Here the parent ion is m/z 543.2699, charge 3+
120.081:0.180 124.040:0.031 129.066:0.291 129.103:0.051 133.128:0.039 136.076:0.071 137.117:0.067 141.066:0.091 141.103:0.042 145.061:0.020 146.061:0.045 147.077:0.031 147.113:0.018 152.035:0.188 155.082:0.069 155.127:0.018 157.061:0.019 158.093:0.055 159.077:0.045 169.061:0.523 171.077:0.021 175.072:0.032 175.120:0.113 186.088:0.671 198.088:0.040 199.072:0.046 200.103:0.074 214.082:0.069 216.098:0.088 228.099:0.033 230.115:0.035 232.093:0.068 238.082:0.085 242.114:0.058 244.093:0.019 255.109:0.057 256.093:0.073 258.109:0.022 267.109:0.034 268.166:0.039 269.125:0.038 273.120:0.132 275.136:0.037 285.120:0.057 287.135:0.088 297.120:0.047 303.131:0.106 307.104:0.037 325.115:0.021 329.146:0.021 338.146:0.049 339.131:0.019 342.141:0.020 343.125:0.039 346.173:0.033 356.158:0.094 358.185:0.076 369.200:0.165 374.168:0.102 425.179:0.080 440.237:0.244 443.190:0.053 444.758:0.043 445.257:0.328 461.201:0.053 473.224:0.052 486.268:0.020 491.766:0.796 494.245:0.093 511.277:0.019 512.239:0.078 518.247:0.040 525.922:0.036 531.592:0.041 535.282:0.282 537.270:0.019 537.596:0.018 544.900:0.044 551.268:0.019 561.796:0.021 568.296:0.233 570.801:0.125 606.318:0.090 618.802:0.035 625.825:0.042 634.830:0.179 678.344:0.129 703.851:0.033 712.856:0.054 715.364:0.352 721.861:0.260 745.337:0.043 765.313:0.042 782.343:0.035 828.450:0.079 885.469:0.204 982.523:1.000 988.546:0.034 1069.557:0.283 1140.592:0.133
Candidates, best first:
1) GQSSGAASPGLFQAGHR, probability 99%
Calculated monoisotopic mass: 1626.7863 Da | Explained intensity: 76% | Cleavages seen: 14 of 16 | Taxon: Homo sapiens | Precursor neutral mass: 1626.788 Da | Stretches of unproven order: G1-Q2, G15-H16
Labelled peaks: y9 = 982.523; y9²⁺ = 491.766; b2 = 186.088; b2-NH3 = 169.061; y6 = 715.364; int GA = 129.066; y10 = 1069.557; y10²⁺ = 535.282; y15²⁺ = 721.861; y4 = 440.237; y5 = 568.296; y8 = 885.469; imm(F) = 120.081; y13²⁺ = 634.830; y3 = 369.200; y11 = 1140.592; b3 = 273.120; y14²⁺ = 678.344; y11²⁺ = 570.801; y1 = 175.120; int QSS = 303.131; int AS-H2O = 141.066; y12²⁺ = 606.318; int SGAA = 287.135; int QS = 216.098; y7 = 828.450; y6²⁺ = 358.185; int QA = 200.103; b3-NH3 = 256.093; int PG = 155.082; int SSG-H2O = 214.082; int SSG = 232.093; int SPG = 242.114; int QSS-H2O = 285.120; b3-H2O = 255.109; a2 = 158.093; y15-H2O²⁺ = 712.856; int AS = 159.077; y13-H2O²⁺ = 625.825; int QS-H2O = 198.088; int PGL = 268.166; b4-NH3 = 343.125; int AAS = 230.115; b10-H2O = 782.343; int SS = 175.072; int SS-CO = 147.077; y11-H2O²⁺ = 561.796; b4-H2O = 342.141; int SG = 145.061; y5-NH3 = 551.268; precursor-H2O³⁺ = 537.270; int SS-H2O = 157.061; precursor-NH3³⁺ = 537.596

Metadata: The sample analysed here came from Homo sapiens. The data were collected using HCD fragmentation.